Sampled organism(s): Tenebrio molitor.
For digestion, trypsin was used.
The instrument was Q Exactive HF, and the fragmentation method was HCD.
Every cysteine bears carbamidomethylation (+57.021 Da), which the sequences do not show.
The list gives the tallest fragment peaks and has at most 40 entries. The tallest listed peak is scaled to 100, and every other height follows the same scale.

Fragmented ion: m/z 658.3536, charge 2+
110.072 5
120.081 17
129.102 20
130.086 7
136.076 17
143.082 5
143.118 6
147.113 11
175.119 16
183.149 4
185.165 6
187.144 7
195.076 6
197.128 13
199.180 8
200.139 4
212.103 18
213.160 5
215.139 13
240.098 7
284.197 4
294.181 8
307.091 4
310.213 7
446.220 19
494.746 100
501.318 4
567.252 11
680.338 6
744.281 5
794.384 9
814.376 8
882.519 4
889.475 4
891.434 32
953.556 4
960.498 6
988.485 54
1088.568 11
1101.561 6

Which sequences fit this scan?
LTIPPNLGYGDR
How sure: 99%

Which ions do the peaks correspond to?
494.746: y9 2+; 988.485: y9; 891.434: y8; 446.220: y8 2+; 212.103: int PN; 136.076: imm Y; 175.119: y1; 215.139: b2; 197.128: b2-H2O; 567.252: y5; 794.384: y7; 310.213: b3-H2O; 187.144: a2; 1101.561: y10; 680.338: y6

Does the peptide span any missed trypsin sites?
Count: 0.

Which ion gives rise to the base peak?
m/z 494.746 is labelled y9 2+, which refers to the last 9 residues (PPNLGYGDR), charge 2+.

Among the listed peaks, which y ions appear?
y1, y5, y6, y7, y8, y9 and y10.

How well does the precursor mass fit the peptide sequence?
The calculated m/z equals 658.3539; accordingly, the error equals -0.4 ppm.